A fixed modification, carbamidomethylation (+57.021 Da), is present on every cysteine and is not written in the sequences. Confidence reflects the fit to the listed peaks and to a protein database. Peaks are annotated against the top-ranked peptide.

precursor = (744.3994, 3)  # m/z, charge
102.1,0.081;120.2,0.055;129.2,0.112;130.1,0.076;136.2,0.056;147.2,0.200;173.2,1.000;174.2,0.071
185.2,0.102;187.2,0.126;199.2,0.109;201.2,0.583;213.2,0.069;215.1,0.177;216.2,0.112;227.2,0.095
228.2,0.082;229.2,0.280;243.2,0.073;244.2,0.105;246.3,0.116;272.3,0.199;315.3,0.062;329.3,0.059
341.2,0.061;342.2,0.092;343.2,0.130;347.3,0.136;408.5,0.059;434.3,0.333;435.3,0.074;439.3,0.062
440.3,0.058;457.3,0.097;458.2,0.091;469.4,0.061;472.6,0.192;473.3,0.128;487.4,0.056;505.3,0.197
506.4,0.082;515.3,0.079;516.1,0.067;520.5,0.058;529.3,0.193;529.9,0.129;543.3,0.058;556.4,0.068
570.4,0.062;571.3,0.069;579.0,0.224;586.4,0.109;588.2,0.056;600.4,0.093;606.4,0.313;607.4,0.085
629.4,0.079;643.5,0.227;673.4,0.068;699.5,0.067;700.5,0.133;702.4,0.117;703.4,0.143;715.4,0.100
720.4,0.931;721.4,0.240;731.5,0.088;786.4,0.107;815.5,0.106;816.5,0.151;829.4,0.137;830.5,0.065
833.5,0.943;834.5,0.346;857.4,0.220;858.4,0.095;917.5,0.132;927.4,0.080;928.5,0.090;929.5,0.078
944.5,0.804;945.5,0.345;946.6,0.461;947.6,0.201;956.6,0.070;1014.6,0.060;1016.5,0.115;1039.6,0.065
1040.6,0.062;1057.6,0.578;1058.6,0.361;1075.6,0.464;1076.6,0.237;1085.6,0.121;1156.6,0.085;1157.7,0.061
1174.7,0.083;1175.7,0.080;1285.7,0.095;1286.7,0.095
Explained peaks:
m/z 173.2: a2
m/z 833.5: y8
m/z 720.4: y7
m/z 944.5: b9
m/z 201.2: b2
m/z 1057.6: b10
m/z 1075.6: y10
m/z 946.6: y9
m/z 1058.6: b10 M+1
m/z 834.5: y8 M+1
m/z 945.5: b9 M+1
m/z 434.3: y4
m/z 606.4: y6
m/z 229.2: y2-NH3
m/z 721.4: y7 M+1
m/z 1076.6: y10 M+1
m/z 643.5: b12++
m/z 579.0: b11++ or y11-H2O++
m/z 947.6: y9 M+1
m/z 147.2: y1
m/z 272.3: b3
m/z 505.3: y5
m/z 529.3: b10++ or y10-H2O++
m/z 816.5: y8-NH3
m/z 703.4: y7-NH3
m/z 829.4: b8
m/z 347.3: y3
m/z 700.5: b7
m/z 343.2: b4
m/z 702.4: y7-H2O or y13++
m/z 246.3: y2
m/z 129.2: y1-H2O
m/z 586.4: b6
m/z 815.5: y8-H2O
m/z 244.2: a3
m/z 1286.7: b12 M+1
m/z 1285.7: b12
m/z 607.4: y6 M+1
m/z 1156.6: b11
m/z 1174.7: y11
m/z 506.4: y5 M+1
m/z 927.4: b9-NH3
m/z 435.3: y4 M+1
m/z 1039.6: b10-H2O
m/z 830.5: b8 M+1
m/z 329.3: y3-H2O
m/z 487.4: y5-H2O
Peptide call: SIAADKNEDIVEIINTASTVK [near certain, 99%]
PTMs: none | Theoretical neutral mass: 2230.1693 Da | Error: +3.2 ppm | Explained intensity: 72% | Backbone bonds with an ion: 18 of 20 | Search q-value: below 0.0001 | Protein match: Putative DNA-directed RNA polymerase beta' subunit (SPN3US_0035, G5DEC8) | Residues: 548-568 | Species: Salmonella phage | Stretches of unproven order: S1-I2, D5-K6

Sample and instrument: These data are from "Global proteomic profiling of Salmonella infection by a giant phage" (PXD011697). The sample originates from Salmonella phage SPN3US. Experimental condition: material: cells; medium: M9CA medium with glucose. Digestion of the proteins employed trypsin. Acquisition instrument: Orbitrap Fusion Lumos. MS2 resolution: low (0.5 m/z tolerance).